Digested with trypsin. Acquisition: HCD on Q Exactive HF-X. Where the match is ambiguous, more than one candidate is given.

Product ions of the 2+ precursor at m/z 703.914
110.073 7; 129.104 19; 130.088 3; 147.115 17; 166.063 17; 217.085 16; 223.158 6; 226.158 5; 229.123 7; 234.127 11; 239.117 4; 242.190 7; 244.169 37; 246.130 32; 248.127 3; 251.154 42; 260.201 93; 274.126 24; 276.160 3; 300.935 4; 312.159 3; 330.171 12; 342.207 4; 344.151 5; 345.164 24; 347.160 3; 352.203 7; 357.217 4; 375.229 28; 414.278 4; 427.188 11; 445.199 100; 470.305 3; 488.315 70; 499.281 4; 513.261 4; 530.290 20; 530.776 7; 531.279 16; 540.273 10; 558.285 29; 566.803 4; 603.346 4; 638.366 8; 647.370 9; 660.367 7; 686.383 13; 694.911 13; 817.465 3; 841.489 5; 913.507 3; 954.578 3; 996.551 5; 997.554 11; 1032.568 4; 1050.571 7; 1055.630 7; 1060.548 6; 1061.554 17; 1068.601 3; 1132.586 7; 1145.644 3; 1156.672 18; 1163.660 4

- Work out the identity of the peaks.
  147.115 is y1 +K, 244.169 is y2 +P, 414.278 is y4 +GI, 841.489 is y8, 954.578 is y9 +L, 1055.630 is y10 +T, 1156.672 is y11 +T, 647.370 is y12^2 +H, 251.154 is b2 +IH, 352.203 is b3 +T, 1050.571 is b10, 1163.660 is b11 +I, 129.104 is y1-H2O, 130.088 is y1-NH3, 226.158 is y2-H2O, 638.366 is y12-H2O^2, 1032.568 is b10-H2O, 1145.644 is b11-H2O, 223.158 is a2, 694.911 is precursor-H2O^2, 110.073 is imm. H

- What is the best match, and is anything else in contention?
  IHTTLAEQVGIPK
P(correct): 0.99

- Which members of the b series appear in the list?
  b2, b3, b10 and b11.